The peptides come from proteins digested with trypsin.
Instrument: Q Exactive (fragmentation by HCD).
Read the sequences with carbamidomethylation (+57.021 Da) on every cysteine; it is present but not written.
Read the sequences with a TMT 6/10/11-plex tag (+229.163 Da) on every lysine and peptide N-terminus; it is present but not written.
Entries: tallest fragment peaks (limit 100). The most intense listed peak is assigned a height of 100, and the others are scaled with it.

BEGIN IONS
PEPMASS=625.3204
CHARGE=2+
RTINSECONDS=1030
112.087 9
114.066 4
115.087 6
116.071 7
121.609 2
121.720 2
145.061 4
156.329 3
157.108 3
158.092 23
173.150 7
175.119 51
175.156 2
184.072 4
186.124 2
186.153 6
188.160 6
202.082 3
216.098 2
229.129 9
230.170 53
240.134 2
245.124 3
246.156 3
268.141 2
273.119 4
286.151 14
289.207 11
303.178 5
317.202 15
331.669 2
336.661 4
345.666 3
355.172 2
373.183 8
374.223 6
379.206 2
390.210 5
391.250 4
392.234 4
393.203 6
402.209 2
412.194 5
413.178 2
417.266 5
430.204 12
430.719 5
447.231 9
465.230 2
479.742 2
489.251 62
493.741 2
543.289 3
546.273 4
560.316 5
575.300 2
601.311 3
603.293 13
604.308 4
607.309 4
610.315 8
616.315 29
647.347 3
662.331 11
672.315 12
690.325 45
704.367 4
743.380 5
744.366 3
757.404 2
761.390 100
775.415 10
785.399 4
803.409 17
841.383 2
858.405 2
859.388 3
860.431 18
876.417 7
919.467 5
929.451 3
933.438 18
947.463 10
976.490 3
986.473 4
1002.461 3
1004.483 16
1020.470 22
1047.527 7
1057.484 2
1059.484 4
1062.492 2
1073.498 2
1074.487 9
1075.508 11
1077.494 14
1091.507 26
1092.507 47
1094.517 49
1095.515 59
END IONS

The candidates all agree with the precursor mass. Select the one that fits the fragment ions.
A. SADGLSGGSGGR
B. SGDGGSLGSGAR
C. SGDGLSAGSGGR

B fits best. For the b and y ions, the match counts are 4 for A, 21 for B and 10 for C.

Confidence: secure
Peaks accounted for:
112.087	immonium R-NH3
145.061	internal GS
157.108	y1-H2O
158.092	y1-NH3
175.119	y1
184.072	internal GGS-H2O
202.082	internal GGS
216.098	internal SGA
229.129	y2-NH3
230.170	tag ion
246.156	y2
273.119	internal GSGA
286.151	y3-NH3
289.207	a1
303.178	y3
317.202	b1
373.183	y4-NH3
374.223	b2
390.210	y4
430.204	y5-NH3
447.231	y5
489.251	b3
543.289	y6-NH3
546.273	b4
560.316	y6
575.300	a5
603.293	b5
616.315	prec-H2O^2
647.347	y7
662.331	a6
672.315	b6-H2O
690.325	b6
704.367	y8
743.380	y9-H2O
744.366	y9-NH3
761.390	y9
775.415	a7
785.399	b7-H2O
803.409	b7
858.405	y10-H2O
859.388	y10-NH3
860.431	b8
876.417	y10
919.467	a9
929.451	b9-H2O
933.438	y11
947.463	b9
976.490	a10
986.473	b10-H2O
1004.483	b10